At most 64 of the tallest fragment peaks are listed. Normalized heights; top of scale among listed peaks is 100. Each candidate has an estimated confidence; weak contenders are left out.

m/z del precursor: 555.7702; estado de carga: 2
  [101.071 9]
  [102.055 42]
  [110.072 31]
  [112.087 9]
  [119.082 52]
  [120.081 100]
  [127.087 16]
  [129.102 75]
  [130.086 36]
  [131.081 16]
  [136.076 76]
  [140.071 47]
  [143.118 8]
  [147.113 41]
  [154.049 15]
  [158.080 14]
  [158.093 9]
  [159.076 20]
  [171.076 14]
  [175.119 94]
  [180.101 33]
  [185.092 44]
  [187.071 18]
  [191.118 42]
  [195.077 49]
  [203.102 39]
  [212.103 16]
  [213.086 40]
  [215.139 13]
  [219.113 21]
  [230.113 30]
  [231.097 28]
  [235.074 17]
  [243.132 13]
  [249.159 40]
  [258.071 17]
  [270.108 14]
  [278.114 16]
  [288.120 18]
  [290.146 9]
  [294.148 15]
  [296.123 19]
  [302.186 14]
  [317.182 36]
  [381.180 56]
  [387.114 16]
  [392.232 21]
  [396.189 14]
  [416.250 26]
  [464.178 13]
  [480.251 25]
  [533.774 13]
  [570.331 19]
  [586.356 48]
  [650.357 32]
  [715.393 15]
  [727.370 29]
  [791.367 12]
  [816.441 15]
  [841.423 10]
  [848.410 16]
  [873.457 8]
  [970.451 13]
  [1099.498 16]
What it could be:
1. ETTEGLVSM(ox)K	0.99
PTMs: oxidation on M9 | Error: -1.4 ppm | Matched intensity: 35% | Bonds covered: 6 of 9 | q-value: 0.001 | From protein: Elongation factor Ts, mitochondrial (PTTT1_LOCUS1977, A0A8J9X060) | Position in protein: 52-61 | Taxon: Phaeodactylum tricornutum | Order not fixed by the main ion series: E1-T2, T3-E4, G5-L6
Fragment annotation: 102.055 = a1 | 129.102 = y1-H2O | 130.086 = y1-NH3 | 147.113 = y1 | 203.102 = a2 | 213.086 = b2-H2O | 231.097 = b2 | 270.108 = internal TEG-H2O | 288.120 = internal TEG | 294.148 = y2 | 317.182 = y3-CH4SO | 381.180 = y3 | 416.250 = y4-CH4SO | 480.251 = y4 | 586.356 = y6-CH4SO | 650.357 = y6 | 715.393 = y7-CH4SO | 816.441 = y8-CH4SO

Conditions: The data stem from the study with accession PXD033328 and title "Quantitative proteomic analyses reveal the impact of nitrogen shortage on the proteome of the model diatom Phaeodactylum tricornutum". Sample: Phaeodactylum tricornutum. The sample: strain: Pt1 CCMP2561; material: cells; time: 7 days. The enzyme used for digestion was trypsin. The instrument in this experiment was Q Exactive HF; ions were fragmented by HCD.